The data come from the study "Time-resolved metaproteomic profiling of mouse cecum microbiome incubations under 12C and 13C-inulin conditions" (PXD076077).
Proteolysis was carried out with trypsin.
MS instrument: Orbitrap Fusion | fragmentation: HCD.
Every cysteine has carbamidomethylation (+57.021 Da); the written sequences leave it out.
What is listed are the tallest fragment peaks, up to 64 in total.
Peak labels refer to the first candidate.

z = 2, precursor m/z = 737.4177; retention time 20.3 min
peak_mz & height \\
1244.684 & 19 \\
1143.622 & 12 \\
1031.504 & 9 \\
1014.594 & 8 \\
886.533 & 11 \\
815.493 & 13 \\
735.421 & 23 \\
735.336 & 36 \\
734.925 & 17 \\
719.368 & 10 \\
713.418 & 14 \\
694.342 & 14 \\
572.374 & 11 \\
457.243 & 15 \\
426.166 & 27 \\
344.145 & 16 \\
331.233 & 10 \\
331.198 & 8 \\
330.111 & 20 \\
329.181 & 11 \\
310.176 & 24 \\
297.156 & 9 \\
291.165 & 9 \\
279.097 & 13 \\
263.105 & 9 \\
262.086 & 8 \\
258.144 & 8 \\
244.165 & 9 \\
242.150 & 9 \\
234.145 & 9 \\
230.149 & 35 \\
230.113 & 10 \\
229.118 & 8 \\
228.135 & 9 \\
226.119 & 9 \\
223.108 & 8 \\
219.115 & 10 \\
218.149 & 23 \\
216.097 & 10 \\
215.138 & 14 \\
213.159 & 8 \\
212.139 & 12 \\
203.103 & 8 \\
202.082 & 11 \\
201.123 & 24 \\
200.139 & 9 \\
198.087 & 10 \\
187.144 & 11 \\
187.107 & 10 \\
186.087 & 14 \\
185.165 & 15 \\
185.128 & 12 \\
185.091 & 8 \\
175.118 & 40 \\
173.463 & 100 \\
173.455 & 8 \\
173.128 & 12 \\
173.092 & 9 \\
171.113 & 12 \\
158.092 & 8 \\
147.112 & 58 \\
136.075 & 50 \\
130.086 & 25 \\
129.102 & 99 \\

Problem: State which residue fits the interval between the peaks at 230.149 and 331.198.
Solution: Gap 101.049: threonine (T), residue mass 101.048.

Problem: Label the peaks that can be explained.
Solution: y1 = 147.112, y2 = 218.149, y3 = 331.233, y6 = 572.374, y9 = 815.493, y10 = 886.533, y11 = 1014.594, y13 = 1244.684, b2 = 230.149, b3 = 331.198, y1-H2O = 129.102, y1-NH3 = 130.086, y2-H2O = 200.139, y2-NH3 = 201.123, b2-H2O = 212.139, int. ASG-H2O = 198.087, int. ASG = 216.097, int. VGA = 228.135, int. GAL = 242.150

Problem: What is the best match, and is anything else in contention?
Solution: TKTEQASGVGALIAK
Probability correct: 99%
Alternatives: none

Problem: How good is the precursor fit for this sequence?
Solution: With a calculated m/z of 737.4172, the error comes to +0.7 ppm.